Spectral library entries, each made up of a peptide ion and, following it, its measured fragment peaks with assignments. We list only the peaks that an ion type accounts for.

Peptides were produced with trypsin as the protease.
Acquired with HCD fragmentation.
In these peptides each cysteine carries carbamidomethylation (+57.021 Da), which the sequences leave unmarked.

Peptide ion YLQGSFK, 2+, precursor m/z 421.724
679.375[15] <y_6>
566.293[15] <y_5>
549.269[23] <b_5>
548.283[7] <y_5-H2O>
438.232[13] <y_4>
381.219[5] <y_3>
294.181[7] <y_2>
277.154[4] <b_2>
249.160[39] <a_2>
186.088[2] <int. QG>
147.113[21] <y_1>
136.075[100] <imm Y>
130.086[11] <y_1-NH3>
129.102[23] <y_1-H2O>
120.081[16] <imm F>
101.071[6] <imm Q>
Match probability: 99%

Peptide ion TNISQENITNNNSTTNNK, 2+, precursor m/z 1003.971
1678.783[12] <y_15>
1463.680[22] <y_13>
1334.635[27] <y_12>
1107.515[42] <y_10>
1006.459[14] <y_9>
892.413[20] <y_8>
664.320[18] <y_6>
577.299[10] <y_5>
329.180[17] <b_3>
261.157[11] <y_2>
216.098[100] <b_2>
Match probability: 99%

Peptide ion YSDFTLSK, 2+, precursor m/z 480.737
797.400[22] <y_7>
710.375[9] <y_6>
595.343[7] <y_5>
451.183[4] <int. SDFT>
448.272[5] <y_4>
364.151[4] <int. DFT>
347.227[6] <y_3>
234.144[10] <y_2>
223.108[13] <a_2>
147.113[39] <y_1>
136.076[100] <imm Y>
130.086[15] <y_1-NH3>
129.102[98] <y_1-H2O>
120.081[16] <imm F>
Match probability: 99%

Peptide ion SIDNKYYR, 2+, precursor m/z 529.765
858.412[42] <y_6>
841.387[11] <y_6-NH3>
743.383[21] <y_5>
629.340[11] <y_4>
501.246[24] <y_3>
372.197[11] <y_5 2+>
338.184[9] <y_2>
316.151[7] <b_3>
201.124[14] <b_2>
175.119[34] <y_1>
173.128[100] <a_2>
158.093[7] <y_1-NH3>
136.075[10] <imm Y>
129.114[11] <imm R>
Match probability: 99%

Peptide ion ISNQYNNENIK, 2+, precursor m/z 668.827
1223.572[45] <y_10>
1022.504[41] <y_8>
894.430[100] <y_7>
731.373[39] <y_6>
617.334[38] <y_5>
173.129[36] <a_2>
147.112[42] <y_1>
Match probability: 99%